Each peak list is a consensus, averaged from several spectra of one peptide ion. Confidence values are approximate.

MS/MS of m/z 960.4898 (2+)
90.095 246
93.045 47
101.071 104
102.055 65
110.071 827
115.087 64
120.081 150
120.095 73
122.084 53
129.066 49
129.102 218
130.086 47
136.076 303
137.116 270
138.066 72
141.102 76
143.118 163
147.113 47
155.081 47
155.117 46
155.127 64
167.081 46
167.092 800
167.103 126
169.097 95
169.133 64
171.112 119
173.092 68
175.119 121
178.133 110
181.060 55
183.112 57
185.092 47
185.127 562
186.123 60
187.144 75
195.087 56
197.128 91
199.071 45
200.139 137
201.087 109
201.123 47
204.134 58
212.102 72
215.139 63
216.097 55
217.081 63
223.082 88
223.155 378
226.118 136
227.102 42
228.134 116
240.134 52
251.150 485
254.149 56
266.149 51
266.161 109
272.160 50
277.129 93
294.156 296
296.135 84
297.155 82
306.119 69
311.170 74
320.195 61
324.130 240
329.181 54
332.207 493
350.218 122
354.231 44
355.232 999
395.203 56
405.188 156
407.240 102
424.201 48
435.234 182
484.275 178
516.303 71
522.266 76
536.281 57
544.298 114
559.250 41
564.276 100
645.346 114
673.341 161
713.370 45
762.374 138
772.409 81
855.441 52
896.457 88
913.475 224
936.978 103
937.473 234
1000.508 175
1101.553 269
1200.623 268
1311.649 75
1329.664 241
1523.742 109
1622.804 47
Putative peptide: HLVH[Carbamidomethyl]EVTSPQAFDGLR[Carbamidomethyl] (prob. 85%)
Modifications: carbamidomethylation on H4 and carbamidomethylation on R16
Explained intensity: 25%
Bond coverage: 5 of 15
Source protein: 3-isopropylmalate dehydratase large subunit (leuC, P0A6A6)
Location: 30-45
Ions assigned: Q immonium (101.07), E immonium (102.06), H immonium (110.07), F immonium (120.08), a2+ (223.16), b2+ (251.15), int PQA (297.16), b3-H2O+ (332.21), b3+ (350.22), int LVH[Carbamidomethyl] (407.24), a4+ (516.30), int VH[Carbamidomethyl]EV (522.27), int LVH[Carbamidomethyl]E (536.28), b4+ (544.30), int PQAFD (559.25), a5+ (645.35), b5+ (673.34), b6+ (772.41), b7-H2O+ (855.44)

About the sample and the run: This one is from Escherichia coli. MS2 fragmentation method: HCD.